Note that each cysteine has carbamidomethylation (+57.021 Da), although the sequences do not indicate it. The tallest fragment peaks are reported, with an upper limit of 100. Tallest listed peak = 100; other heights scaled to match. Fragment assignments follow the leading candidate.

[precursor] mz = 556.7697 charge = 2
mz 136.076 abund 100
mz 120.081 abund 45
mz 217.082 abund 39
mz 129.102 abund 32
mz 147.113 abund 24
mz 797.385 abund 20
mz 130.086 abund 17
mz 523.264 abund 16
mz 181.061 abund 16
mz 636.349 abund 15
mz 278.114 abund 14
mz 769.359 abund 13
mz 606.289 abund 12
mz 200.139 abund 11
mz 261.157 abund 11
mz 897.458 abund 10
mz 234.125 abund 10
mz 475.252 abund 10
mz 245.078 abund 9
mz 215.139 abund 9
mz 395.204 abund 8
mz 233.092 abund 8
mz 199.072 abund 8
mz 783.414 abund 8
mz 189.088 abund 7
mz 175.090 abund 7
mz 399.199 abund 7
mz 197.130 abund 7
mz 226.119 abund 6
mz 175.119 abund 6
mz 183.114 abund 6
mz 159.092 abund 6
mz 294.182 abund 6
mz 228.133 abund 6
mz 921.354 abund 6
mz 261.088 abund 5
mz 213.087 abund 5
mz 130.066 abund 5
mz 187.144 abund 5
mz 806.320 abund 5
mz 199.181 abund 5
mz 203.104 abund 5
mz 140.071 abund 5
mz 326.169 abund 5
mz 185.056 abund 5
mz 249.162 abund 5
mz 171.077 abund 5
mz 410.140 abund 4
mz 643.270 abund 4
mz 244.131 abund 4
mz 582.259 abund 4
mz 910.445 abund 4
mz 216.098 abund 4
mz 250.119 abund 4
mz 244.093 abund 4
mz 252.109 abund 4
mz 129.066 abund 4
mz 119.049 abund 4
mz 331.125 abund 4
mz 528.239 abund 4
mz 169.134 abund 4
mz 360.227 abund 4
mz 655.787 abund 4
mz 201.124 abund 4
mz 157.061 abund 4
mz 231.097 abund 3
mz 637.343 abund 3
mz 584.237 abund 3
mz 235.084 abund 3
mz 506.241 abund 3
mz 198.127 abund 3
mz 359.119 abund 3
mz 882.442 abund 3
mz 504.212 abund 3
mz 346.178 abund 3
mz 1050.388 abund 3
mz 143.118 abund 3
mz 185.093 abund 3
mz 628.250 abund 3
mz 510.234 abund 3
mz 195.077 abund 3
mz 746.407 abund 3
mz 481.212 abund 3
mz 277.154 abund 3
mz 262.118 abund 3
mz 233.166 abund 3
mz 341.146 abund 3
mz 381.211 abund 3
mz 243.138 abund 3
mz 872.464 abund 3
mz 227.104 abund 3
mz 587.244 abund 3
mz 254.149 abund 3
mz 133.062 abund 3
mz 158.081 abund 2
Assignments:
147.113 → y1
261.157 → y2
360.227 → y3
475.252 → y4
606.289 → y5
769.359 → y6
882.442 → y7
231.097 → b2
129.102 → y1-H2O
130.086 → y1-NH3
244.131 → y2-NH3
213.087 → b2-H2O
326.169 → b3-H2O
203.104 → a2
410.140 → YMD internal
136.076 → Imm-Y
Best match: ETLYMDVNK
P(correct): 99%
Alternatives: n/a
Molecular formula: C48H77N11O17S; Error: +2.6 ppm; Bonds covered: 7 of 8; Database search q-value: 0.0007; Observed mass: 1111.525 Da

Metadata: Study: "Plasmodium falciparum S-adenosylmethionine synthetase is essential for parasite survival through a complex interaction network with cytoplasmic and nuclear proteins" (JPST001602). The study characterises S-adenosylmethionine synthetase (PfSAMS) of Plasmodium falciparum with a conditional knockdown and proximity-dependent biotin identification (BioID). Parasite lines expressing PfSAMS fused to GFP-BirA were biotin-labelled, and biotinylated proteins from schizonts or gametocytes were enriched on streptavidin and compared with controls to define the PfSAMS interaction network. Experimental condition: organism: Plasmodium falciparum; strain: NF54; extract: streptavidin pull-down of biotinylated proteins; method: nanoLC-MS/MS Orbitrap Exploris 480 DDA positive mode. enzyme=trypsin. Ions fragmented via HCD.